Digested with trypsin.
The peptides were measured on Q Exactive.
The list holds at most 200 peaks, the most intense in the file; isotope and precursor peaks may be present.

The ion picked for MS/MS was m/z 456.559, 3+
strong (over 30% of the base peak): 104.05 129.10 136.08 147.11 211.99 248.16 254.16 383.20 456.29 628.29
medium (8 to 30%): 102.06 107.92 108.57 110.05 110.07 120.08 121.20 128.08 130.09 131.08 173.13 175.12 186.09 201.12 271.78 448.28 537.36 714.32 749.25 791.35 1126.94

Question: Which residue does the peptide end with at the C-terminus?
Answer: The residue is lysine (K).

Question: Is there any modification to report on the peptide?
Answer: None to report.

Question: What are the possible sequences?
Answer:
  RPEMNYETVTK 99%

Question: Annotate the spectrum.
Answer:
y1-H2O 129.10
Y immonium 136.08
y2 248.16
b3 383.20
b2 254.16
M immonium 104.05
y1 147.11
b5 628.29
y4 448.28
y1-NH3 130.09
E immonium 102.06
b6 791.35
internal-TV-CO 173.13
internal-TV 201.12

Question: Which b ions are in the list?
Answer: b2, b3, b5 and b6.

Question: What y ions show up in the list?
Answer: y1, y2 and y4.

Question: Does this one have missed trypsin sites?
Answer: Missed sites: 0.